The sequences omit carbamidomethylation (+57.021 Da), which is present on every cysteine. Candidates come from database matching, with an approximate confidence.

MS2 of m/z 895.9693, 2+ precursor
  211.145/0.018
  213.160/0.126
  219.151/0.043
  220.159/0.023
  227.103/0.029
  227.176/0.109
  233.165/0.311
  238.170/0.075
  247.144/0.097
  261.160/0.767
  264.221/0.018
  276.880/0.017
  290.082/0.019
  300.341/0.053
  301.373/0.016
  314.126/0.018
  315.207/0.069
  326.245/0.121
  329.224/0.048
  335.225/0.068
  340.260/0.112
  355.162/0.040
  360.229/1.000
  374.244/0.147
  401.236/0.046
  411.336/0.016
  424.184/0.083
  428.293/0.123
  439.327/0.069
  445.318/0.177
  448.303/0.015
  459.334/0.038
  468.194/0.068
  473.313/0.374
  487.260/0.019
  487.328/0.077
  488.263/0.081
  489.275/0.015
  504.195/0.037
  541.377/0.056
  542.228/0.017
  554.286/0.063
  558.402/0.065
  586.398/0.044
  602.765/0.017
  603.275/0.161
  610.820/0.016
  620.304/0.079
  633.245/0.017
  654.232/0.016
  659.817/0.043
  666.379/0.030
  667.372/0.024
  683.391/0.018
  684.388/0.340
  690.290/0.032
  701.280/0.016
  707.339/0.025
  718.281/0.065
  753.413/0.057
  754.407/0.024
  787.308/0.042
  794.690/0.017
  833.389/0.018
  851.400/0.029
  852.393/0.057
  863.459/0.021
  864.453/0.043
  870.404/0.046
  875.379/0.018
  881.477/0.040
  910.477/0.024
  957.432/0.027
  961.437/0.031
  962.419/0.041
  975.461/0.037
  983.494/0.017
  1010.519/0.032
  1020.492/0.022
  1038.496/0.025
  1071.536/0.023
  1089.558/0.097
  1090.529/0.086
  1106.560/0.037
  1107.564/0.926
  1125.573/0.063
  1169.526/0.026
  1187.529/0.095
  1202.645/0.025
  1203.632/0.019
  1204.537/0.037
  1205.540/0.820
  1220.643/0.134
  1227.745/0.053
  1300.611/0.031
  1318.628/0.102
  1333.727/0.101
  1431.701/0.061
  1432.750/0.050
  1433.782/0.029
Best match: LFVLLPEQS[+79.9663]PVSYSK[+4.0251]
How sure: leaning
Next best: LFVLLPEQSPVS[+79.9663]YSK[+4.0251] (doubtful)
Same sequence; the site is what is uncertain.
Protein match: Ubiquitin carboxyl-terminal hydrolase 47 (USP47, Q96K76) | Organism: Homo sapiens
Interpreted peaks for the first candidate:
238.170 → y2+
401.236 → y3+
488.263 → y4+
684.388 → y6+
1205.540 → y10+
603.275 → y10++
1318.628 → y11+
659.817 → y11++
1431.701 → y12+
261.160 → b2+
360.229 → b3+
473.313 → b4+
586.398 → b5+
1107.564 → b9+
220.159 → y2-H2O+
666.379 → y6-H2O+
753.413 → y7-H3PO4+
881.477 → y8-H3PO4+
961.437 → y8-H2O+
962.419 → y8-NH3+
1010.519 → y9-H3PO4+
1187.529 → y10-H2O+
554.286 → y10-H3PO4++
1220.643 → y11-H3PO4+
1300.611 → y11-H2O+
1333.727 → y12-H3PO4+
1090.529 → b9-NH3+
233.165 → a2+
445.318 → a4+
558.402 → a5+
211.145 → int. LP
213.160 → int. VL
219.151 → int. FV-CO
227.103 → int. PE
227.176 → int. LL
247.144 → int. FV
326.245 → int. VLL
355.162 → int. PEQ
718.281 → int. PEQS[+79.9663]PV

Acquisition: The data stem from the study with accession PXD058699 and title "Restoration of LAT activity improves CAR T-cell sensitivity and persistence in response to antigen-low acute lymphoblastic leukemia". The sample originates from Homo sapiens. Recorded for this sample: strain: Jurkat (CD22BBz CAR clone) co-incubated with NALM6; material: cells; time: 15 min co-incubation; extract: phosphopeptides (TiO2 and Fe-NTA enrichment); fraction: high pH fraction 6. Proteolysis: trypsin. Precursors were fragmented using HCD; instrument: Q Exactive HF-X.